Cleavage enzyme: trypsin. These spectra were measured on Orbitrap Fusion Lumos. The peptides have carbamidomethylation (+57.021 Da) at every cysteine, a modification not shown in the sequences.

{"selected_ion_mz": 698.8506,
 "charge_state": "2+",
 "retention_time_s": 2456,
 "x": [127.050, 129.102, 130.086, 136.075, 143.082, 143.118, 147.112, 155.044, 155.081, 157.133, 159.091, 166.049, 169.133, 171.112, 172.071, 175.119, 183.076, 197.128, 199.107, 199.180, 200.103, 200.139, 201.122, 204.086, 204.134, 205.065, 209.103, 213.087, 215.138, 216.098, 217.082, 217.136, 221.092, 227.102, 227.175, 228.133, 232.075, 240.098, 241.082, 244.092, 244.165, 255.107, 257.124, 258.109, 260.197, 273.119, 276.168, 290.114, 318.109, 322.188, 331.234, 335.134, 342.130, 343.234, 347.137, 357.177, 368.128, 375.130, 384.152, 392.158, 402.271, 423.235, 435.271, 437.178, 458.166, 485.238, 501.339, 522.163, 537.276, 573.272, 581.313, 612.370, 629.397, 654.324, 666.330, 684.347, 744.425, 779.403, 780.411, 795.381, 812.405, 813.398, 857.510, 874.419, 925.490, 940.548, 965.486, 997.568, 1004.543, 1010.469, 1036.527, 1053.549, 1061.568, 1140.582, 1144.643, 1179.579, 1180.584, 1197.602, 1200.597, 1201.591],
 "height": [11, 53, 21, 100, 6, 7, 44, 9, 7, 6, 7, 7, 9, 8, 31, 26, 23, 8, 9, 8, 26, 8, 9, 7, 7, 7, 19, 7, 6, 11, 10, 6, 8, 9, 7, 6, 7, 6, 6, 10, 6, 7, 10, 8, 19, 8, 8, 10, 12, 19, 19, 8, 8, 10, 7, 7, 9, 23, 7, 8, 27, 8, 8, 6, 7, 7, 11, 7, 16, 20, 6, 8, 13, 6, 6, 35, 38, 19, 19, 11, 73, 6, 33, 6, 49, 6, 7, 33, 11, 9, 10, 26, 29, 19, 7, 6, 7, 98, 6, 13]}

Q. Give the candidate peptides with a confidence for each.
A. AQGSQIQFNFTR (99%)

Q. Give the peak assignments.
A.
y1 175.119
y2 276.168
y3 423.235
y4 537.276
y5 684.347
y6 812.405
y7 925.490
y8 1053.549
y9 1140.582
y10 1197.602
b2 200.103
b3 257.124
y5-H2O 666.330
y6-NH3 795.381
y8-NH3 1036.527
y10-NH3 1180.584
y11-H2O++ 654.324
b2-NH3 183.076
b3-NH3 240.098
int(QGS-H2O) 255.107
int(QGS) 273.119

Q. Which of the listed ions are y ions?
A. y1, y2, y3, y4, y5, y6, y7, y8, y9 and y10.

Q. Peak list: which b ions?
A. b2 and b3.